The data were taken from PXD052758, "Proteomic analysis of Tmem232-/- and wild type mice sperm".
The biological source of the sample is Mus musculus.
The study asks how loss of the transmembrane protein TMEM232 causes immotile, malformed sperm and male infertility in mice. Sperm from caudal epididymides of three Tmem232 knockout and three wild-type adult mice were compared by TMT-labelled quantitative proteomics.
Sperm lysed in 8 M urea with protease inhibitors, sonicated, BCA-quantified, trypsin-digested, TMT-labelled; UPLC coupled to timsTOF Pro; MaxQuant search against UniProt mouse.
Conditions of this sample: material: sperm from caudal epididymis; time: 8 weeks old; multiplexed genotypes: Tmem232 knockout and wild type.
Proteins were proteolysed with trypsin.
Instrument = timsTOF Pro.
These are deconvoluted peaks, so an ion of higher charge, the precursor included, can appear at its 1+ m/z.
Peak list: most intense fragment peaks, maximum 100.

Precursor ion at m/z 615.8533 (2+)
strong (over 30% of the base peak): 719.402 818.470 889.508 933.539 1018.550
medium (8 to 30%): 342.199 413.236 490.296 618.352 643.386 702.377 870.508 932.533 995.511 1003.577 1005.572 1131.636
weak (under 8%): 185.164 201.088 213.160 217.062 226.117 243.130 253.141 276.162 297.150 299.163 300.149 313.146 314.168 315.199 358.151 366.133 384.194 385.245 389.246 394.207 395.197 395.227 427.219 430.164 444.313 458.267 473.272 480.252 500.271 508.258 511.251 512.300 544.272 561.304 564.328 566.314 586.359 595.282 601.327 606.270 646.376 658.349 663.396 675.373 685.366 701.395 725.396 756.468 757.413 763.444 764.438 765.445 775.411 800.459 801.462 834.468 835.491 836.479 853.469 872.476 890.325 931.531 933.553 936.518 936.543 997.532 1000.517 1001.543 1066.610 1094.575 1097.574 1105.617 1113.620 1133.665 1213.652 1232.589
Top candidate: VLEAVTQTLTR
Match probability: 99%
Other contenders: none in contention
Modifications: none | Molecular formula: C53H95N15O18 | Mass error: -4.8 ppm | Bonds covered: 9 of 10 | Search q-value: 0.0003 | Residues whose order the peaks leave open: T10-R11
Peak annotations:
| m/z | ion |
|---|---|
| 276.162 | y2+ |
| 389.246 | y3+ |
| 490.296 | y4+ |
| 618.352 | y5+ |
| 719.402 | y6+ |
| 818.470 | y7+ |
| 889.508 | y8+ |
| 1018.550 | y9+ |
| 1131.636 | y10+ |
| 566.314 | y10++ |
| 213.160 | b2+ |
| 342.199 | b3+ |
| 413.236 | b4+ |
| 512.300 | b5+ |
| 473.272 | y4-NH3+ |
| 601.327 | y5-NH3+ |
| 701.395 | y6-H2O+ |
| 702.377 | y6-NH3+ |
| 800.459 | y7-H2O+ |
| 801.462 | y7-NH3+ |
| 872.476 | y8-NH3+ |
| 1000.517 | y9-H2O+ |
| 1001.543 | y9-NH3+ |
| 1113.620 | y10-H2O+ |
| 395.227 | b4-H2O+ |
| 185.164 | a2+ |
| 385.245 | a4+ |
| 243.130 | int. LE |
| 314.168 | int. LEA |